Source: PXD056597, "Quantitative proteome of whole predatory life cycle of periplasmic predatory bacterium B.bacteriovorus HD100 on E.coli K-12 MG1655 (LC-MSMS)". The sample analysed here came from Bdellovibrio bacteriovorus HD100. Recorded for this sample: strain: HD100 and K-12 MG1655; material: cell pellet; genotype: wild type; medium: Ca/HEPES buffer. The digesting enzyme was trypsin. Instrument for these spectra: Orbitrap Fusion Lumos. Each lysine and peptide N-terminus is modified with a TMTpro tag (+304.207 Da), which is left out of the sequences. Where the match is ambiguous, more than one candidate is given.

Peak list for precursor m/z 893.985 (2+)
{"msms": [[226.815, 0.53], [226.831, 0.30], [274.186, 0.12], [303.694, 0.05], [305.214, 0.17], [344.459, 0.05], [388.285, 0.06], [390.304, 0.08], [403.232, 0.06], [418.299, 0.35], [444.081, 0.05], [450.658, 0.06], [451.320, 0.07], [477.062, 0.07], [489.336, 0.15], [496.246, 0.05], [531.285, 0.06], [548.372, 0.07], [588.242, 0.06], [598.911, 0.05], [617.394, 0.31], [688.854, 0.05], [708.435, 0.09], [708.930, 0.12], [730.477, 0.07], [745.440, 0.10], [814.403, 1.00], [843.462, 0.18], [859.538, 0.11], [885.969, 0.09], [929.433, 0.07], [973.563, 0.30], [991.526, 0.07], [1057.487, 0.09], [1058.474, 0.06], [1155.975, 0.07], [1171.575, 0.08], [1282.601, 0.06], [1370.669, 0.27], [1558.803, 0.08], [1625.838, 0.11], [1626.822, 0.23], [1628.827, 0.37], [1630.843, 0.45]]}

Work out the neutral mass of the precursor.
By the relation M = (m/z − 1.00728) × 2, M is 1785.955 Da.

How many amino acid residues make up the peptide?
Number of residues: 13.

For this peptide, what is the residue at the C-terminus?
Arginine, symbol R.

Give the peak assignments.
274.186  y2 +VR
403.232  y3 +E
531.285  y4 +Q
814.403  y7 +GPE
929.433  y8 +D
1057.487  y9 +Q
418.299  b1 +L
489.336  b2 +A
617.394  b3 +Q
730.477  b4 +L
973.563  b6 +QD
390.304  a1
305.214  cleaved tag

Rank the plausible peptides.
LAQLQDGPEQEVR
Match probability: 0.99

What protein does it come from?
DNA polymerase III subunit delta' (holB, Q6MP27), residues 192 to 204.